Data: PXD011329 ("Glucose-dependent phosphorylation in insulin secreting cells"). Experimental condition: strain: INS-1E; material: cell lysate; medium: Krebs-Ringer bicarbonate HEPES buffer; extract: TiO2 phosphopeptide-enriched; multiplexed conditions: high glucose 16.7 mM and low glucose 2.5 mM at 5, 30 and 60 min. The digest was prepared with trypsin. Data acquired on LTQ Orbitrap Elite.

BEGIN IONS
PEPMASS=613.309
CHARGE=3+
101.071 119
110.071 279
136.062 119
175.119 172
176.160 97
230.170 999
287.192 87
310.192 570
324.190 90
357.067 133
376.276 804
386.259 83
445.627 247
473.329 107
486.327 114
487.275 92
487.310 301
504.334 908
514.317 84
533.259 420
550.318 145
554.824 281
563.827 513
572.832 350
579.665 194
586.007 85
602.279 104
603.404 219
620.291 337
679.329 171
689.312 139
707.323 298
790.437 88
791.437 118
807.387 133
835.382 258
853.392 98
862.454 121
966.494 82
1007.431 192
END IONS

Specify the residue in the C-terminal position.
The residue is lysine (K).

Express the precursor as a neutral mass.
Neutral mass: 1836.905 Da; formula: (m/z − 1.00728) × 3.

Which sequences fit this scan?
[TMT6plex]-MGDSSQGDNNVQK[TMT6plex]
Reliability: 99%

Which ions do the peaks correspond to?
230.170 → intact tag
504.334 → y2
376.276 → y1
533.259 → b3
620.291 → b4
487.310 → y2-NH3
707.323 → b5
835.382 → b6
603.404 → y3
1007.431 → b8
679.329 → a5
689.312 → b5-H2O
807.387 → a6
101.071 → Imm-Q
486.327 → y2-H2O
602.279 → b4-H2O

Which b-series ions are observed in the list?
b3, b4, b5, b6 and b8.

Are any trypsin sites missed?
There are none.

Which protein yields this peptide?
Ubiquitin-protein ligase E3A (Ube3a, A0ABK0L068), residues 207 to 219 (shared; other genes: 1).